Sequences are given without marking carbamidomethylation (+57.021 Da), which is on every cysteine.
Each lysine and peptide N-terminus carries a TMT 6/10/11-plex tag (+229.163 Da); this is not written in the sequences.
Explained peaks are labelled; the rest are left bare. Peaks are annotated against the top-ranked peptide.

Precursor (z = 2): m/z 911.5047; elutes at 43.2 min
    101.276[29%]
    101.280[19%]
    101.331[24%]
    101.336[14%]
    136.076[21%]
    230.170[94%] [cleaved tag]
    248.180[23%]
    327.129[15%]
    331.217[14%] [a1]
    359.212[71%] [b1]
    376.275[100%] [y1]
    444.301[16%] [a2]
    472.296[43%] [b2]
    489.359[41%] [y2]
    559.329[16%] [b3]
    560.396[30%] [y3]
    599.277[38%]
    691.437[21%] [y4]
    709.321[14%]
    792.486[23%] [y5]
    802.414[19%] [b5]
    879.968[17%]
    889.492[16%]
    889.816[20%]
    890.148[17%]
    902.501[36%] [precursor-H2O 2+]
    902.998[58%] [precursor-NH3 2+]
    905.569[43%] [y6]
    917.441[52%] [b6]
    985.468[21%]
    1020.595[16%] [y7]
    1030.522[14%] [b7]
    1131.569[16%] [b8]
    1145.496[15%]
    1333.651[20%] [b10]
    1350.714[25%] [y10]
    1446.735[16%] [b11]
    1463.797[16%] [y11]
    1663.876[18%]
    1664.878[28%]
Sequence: EISNEDLTMALK
Estimated probability: 99%
Modified residues: only the fixed ones
Calculated monoisotopic mass: 1820.9959 Da
Precursor mass error: -0.6 ppm
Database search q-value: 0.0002
Source protein: Flagellar motor switch protein FliG (fliG, A0A6P1ZDN9)
Protein positions: 254-265
Precursor neutral mass: 1820.995 Da

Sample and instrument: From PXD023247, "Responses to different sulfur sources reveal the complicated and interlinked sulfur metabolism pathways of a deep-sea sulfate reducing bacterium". This one is from Oceanidesulfovibrio marinus. The sample: run type: fraction series; strain: CS1; material: cells. The peptides result from digestion with trypsin. The peptide ions were fragmented by HCD; the mass spectrometer was Q Exactive Plus.